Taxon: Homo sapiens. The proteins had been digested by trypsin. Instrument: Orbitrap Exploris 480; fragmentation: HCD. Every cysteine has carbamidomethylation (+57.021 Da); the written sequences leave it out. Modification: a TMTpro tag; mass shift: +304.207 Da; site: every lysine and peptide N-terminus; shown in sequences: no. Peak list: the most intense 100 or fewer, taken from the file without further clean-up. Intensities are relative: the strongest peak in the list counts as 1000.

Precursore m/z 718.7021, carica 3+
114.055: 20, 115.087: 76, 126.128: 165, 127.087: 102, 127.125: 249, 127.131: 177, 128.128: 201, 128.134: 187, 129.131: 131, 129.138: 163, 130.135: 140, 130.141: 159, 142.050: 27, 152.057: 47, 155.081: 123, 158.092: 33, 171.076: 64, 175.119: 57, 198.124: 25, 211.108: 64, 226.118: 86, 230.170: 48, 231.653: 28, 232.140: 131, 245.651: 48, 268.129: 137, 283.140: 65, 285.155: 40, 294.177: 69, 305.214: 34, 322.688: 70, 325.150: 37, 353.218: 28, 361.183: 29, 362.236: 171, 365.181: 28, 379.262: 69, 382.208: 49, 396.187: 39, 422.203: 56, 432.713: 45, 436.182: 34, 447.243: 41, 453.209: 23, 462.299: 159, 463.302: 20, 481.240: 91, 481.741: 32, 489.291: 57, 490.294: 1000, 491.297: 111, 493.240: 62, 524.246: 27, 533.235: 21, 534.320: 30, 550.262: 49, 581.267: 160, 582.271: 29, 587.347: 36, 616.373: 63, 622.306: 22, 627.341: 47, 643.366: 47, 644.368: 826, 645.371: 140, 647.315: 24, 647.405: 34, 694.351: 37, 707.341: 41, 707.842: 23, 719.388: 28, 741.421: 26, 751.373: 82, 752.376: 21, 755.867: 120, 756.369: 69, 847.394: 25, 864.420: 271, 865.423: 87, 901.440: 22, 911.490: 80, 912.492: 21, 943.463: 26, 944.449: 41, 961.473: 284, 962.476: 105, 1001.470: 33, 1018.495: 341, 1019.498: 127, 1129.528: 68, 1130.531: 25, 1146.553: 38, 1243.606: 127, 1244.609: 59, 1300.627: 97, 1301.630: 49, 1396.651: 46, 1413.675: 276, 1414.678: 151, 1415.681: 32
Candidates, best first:
- GQPGPP[+15.9949]GPQGPP[+15.9949]GIGYEGR - fairly high
PTMs: oxidation on P6 and oxidation on P12
Molecular formula: C88[13C]7H145N25[15N]2O30
Theoretical neutral mass: 2153.0826 Da
Mass error: +0.9 ppm
Source protein: Collagen alpha-1(XVIII) chain (COL18A1, P39060)
Location: 1380-1398
Organism: Homo sapiens
Residues the ladder does not order: none
Marked peaks:
175.119,y1
232.140,y2
361.183,y3
524.246,y4
581.267,y5
694.351,y6
751.373,y7
864.420,y8
432.713,y8 2+
961.473,y9
481.240,y9 2+
1018.495,y10
1146.553,y11
1243.606,y12
622.306,y12 2+
1300.627,y13
1413.675,y14
707.341,y14 2+
755.867,y15 2+
362.236,b1
490.294,b2
587.347,b3
644.368,b4
741.421,b5
911.490,b7
158.092,y1-NH3
847.394,y8-NH3
943.463,y9-H2O
944.449,y9-NH3
1001.470,y10-NH3
1129.528,y11-NH3
1396.651,y14-NH3
627.341,b4-NH3
462.299,a2
616.373,a4
127.087,internal PG-CO
155.081,internal PG
171.076,internal P[+15.9949]G
198.124,internal QP-CO
211.108,internal PP[+15.9949]
226.118,internal QP
268.129,internal GPP[+15.9949]
283.140,internal QPG
325.150,internal GPP[+15.9949]G
365.181,internal PGPP[+15.9949]
396.187,internal P[+15.9949]GPQ
422.203,internal PGPP[+15.9949]G
453.209,internal P[+15.9949]GPQG
493.240,internal PP[+15.9949]GPQ
550.262,internal PP[+15.9949]GPQG
305.214,intact tag
126.128,reporter
127.125,reporter
127.131,reporter
128.128,reporter
128.134,reporter
129.131,reporter
129.138,reporter
130.135,reporter
130.141,reporter
463.302,a2 13C
481.741,y9 2+ 13C
491.297,b2 13C
582.271,y5 13C
645.371,b4 13C
707.842,y14 2+ 13C
752.376,y7 13C
756.369,y15 2+ 13C
865.423,y8 13C
912.492,b7 13C
962.476,y9 13C
1019.498,y10 13C
1130.531,y11-NH3 13C
1244.609,y12 13C
1301.630,y13 13C
1414.678,y14 13C
1415.681,y14 13C2